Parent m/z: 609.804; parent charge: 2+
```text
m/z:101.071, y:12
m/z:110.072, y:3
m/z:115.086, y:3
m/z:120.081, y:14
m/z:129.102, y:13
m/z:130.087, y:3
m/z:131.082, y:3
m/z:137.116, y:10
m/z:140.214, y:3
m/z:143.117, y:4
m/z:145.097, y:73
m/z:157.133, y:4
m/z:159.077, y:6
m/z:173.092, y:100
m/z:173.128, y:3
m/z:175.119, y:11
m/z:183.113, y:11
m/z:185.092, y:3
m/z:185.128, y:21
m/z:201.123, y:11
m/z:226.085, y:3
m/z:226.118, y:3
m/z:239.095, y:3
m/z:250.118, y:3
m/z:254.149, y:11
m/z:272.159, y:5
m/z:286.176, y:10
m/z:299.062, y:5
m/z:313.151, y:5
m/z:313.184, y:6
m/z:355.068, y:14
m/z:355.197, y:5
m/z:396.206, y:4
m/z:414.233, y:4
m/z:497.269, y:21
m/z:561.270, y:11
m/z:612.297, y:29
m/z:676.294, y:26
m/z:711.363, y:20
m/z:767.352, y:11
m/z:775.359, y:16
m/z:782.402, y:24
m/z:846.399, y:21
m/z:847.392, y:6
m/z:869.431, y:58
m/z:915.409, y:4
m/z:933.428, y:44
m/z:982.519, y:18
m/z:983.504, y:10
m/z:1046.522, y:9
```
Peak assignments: Q immonium at 101.07, internal SA-CO at 131.08, a2 at 145.10, internal SA at 159.08, b2 at 173.09, internal LS-CO at 173.13, internal LS-H2O at 183.11, y1 at 185.13, internal LS at 201.12, internal ALS-H2O at 254.15, internal ALS at 272.16, b3 at 286.18, y2 at 313.18, b4-H2O at 355.20, y3 at 414.23, y4-CH4SO at 497.27, y4 at 561.27, y5-CH4SO at 612.30, y5 at 676.29, y6-CH4SO at 711.36, y6 at 775.36, y7-CH4SO at 782.40, y7 at 846.40, y8-CH4SO at 869.43, y8-H2O at 915.41, y8 at 933.43, y9-CH4SO at 982.52, y9 at 1046.52
Ranking: {"TALSAVDM[Oxidation]TQR[Label:13C(6)15N(4)]": "confident"}
Modifications: oxidation on M8 and a heavy SILAC label on R11
Theoretical neutral mass: 1217.5950 Da
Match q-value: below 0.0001
Protein match: DNA-directed RNA polymerase I subunit RPA1 (POLR1A, O95602)
Taxon: Homo sapiens
Order not fixed by the main ion series: T1-A2

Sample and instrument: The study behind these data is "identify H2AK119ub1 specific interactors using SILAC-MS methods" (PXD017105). The analysed material came from Homo sapiens. The sample: strain: HEK293T; material: nuclear extract pull-down; extract: mononucleosome pull-down, in-gel digest; bait: H2AK119ub1 mononucleosome and unmodified H2A mononucleosome mixed. The enzyme used for digestion was trypsin. Tandem mass spectra were obtained on Q Exactive by means of HCD fragmentation.